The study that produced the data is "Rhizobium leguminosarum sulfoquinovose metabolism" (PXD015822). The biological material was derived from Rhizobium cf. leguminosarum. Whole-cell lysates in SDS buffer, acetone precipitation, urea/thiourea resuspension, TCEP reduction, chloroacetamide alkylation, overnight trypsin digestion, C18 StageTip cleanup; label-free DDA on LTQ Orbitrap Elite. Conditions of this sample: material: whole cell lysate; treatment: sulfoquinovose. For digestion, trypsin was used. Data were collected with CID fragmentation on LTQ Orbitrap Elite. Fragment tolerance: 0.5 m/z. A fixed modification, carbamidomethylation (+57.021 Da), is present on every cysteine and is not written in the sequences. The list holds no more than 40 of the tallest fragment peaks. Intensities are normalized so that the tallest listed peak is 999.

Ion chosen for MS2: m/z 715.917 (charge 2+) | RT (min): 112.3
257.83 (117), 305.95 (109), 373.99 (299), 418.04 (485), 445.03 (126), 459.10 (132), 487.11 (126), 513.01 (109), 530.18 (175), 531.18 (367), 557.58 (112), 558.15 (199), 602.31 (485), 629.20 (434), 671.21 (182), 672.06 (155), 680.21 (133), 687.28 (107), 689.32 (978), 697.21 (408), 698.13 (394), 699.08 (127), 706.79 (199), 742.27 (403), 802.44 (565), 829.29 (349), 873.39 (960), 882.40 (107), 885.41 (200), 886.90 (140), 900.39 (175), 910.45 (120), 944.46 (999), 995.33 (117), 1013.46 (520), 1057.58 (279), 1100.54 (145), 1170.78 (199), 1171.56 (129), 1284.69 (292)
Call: MELLAAISALSALK 99%
Mods: none
Elemental formula: C64H115N15O19S
Theoretical neutral mass: 1429.8214 Da
Intensity explained: 79%
Bonds covered: 12 of 13
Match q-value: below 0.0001
Order not shown by the fragments: M1-E2
Ions assigned:
373.99 → b3+
418.04 → y4+
459.10 → a4+
487.11 → b4+
530.18 → a5+
531.18 → y5+
558.15 → b5+
602.31 → y6+
629.20 → b6+
671.21 → y7-H2O+
689.32 → y7+
706.79 → prec-H2O++
742.27 → b7+
802.44 → y8+
829.29 → b8+
873.39 → y9+
882.40 → b9-H2O+
900.39 → b9+
944.46 → y10+
1013.46 → b10+
1057.58 → y11+
1100.54 → b11+
1170.78 → y12+
1171.56 → b12+
1284.69 → b13+